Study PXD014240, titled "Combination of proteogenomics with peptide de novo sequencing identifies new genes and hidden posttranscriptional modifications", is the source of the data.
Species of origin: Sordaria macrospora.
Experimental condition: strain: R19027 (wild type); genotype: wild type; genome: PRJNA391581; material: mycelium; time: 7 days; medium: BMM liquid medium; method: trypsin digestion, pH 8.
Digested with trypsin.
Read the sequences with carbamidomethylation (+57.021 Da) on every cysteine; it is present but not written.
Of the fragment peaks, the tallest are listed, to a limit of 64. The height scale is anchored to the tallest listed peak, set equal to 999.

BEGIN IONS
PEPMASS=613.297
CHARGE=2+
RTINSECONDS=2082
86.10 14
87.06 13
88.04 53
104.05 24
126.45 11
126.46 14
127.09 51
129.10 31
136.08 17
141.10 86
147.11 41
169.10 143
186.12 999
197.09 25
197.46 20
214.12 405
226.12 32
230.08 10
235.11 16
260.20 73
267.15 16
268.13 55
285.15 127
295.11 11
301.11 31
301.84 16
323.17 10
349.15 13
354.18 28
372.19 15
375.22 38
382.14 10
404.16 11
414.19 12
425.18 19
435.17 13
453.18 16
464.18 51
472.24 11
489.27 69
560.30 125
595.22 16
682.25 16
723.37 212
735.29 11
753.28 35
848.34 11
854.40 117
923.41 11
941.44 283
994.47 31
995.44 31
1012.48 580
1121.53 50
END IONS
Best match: NVASMYANDLK
ID confidence: 99%
Chemical formula: C52H84N14O18S
Theoretical neutral mass: 1224.5809 Da
Intensity explained: 86%
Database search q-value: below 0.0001
Protein match: HECT-type E3 ubiquitin transferase (SMACR_06263, A0A8S8ZDN5)
Position in protein: 254-264
Stretches of unproven order: N1-V2
Annotated peaks:
86.10 → imm. L/I
87.06 → a1
88.04 → imm. D
104.05 → imm. M
129.10 → y1-H2O
136.08 → imm. Y
147.11 → y1
186.12 → a2
197.09 → b2-NH3
214.12 → b2
230.08 → int(ND)
235.11 → int(YA)
260.20 → y2
267.15 → b3-H2O
268.13 → b3-NH3
285.15 → b3
295.11 → int(MY)
301.11 → int(AND)
349.15 → int(YAN)
354.18 → b4-H2O
372.19 → b4
375.22 → y3
382.14 → int(SMY)
453.18 → int(ASMY)
464.18 → int(YAND)
472.24 → y4-NH3
489.27 → y4
560.30 → y5
723.37 → y6
854.40 → y7
941.44 → y8
994.47 → y9-H2O
995.44 → y9-NH3
1012.48 → y9